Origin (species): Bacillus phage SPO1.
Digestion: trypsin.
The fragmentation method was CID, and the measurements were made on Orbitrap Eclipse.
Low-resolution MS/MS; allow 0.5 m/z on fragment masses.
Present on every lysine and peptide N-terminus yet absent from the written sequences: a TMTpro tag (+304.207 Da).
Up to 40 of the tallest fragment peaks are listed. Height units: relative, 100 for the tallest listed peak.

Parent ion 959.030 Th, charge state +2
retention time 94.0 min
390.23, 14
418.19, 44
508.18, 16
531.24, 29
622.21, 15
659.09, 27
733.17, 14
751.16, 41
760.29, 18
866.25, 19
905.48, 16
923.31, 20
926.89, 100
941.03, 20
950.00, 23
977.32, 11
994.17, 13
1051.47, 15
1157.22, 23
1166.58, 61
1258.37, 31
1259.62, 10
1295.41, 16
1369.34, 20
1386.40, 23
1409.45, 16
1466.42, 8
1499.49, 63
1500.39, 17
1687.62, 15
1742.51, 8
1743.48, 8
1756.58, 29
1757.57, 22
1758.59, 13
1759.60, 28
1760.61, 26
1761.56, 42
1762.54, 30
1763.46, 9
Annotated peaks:
y2: 508.18
y3: 622.21
y4: 751.16
y5: 866.25
y6: 994.17
y7: 1157.22
y8: 1258.37
y9: 1386.40
y10: 1499.49
b1: 418.19
b2: 531.24
b3: 659.09
b4: 760.29
b5: 923.31
b6: 1051.47
b7: 1166.58
b8: 1295.41
b9: 1409.45
b10: 1466.42
y4-H2O: 733.17
y6-NH3: 977.32
y9-NH3: 1369.34
b5-H2O: 905.48
a1: 390.23
precursor-H2O 2+: 950.00
y10 M+1: 1500.39
Top candidate: IIQTYQDENGK
Confidence in the match: 99%
Competing matches: n/a
Modified residues: only the fixed ones; Monoisotopic mass: 1916.0500 Da; Explained intensity: 63%; Observed mass: 1916.045 Da; Order taken from the database: none